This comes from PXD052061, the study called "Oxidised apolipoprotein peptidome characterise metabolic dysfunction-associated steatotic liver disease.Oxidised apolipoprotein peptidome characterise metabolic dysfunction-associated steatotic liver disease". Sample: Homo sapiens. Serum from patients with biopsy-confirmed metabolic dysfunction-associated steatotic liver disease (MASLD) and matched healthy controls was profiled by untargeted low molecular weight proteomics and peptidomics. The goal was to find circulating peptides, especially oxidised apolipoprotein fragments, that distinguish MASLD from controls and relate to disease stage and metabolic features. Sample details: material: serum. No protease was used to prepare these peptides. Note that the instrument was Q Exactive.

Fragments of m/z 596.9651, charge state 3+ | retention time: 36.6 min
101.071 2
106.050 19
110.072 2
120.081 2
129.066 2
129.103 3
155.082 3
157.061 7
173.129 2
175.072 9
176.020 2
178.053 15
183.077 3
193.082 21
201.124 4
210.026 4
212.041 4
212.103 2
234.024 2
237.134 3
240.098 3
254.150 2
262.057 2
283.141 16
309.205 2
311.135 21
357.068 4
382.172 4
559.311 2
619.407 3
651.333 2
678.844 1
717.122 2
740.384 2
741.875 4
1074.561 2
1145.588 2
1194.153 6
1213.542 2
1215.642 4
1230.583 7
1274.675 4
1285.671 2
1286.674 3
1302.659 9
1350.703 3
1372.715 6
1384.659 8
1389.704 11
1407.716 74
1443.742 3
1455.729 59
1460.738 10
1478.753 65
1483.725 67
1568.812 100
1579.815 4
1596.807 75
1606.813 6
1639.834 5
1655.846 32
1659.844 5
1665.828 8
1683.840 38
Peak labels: 106.050 -> y1, 193.082 -> y2, 559.311 -> y6, 1350.703 -> y12, 1407.716 -> y13, 1478.753 -> y14, 1606.813 -> y16, 183.077 -> b2, 240.098 -> b3, 311.135 -> b4, 382.172 -> b5, 1230.583 -> b12, 1384.659 -> b14, 1483.725 -> b15, 1596.807 -> b16, 1683.840 -> b17, 175.072 -> y2-H2O, 1389.704 -> y13-H2O, 1460.738 -> y14-H2O, 1659.844 -> y17-H2O, 1665.828 -> b17-H2O, 155.082 -> a2, 212.103 -> a3, 283.141 -> a4, 1455.729 -> a15, 1568.812 -> a16, 1655.846 -> a17, 129.066 -> int(AG), 173.129 -> int(LS-CO), 201.124 -> int(LS), 254.150 -> int(PGV), 101.071 -> immonium Q, 120.081 -> immonium F
Best hit: [-17.0265]-QAGAAGSRMNFRPGVLSS
Estimated confidence: 0.99
Error: -0.1 ppm | Bonds covered: 10 of 17 | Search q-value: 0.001 | Observed mass: 1787.873 Da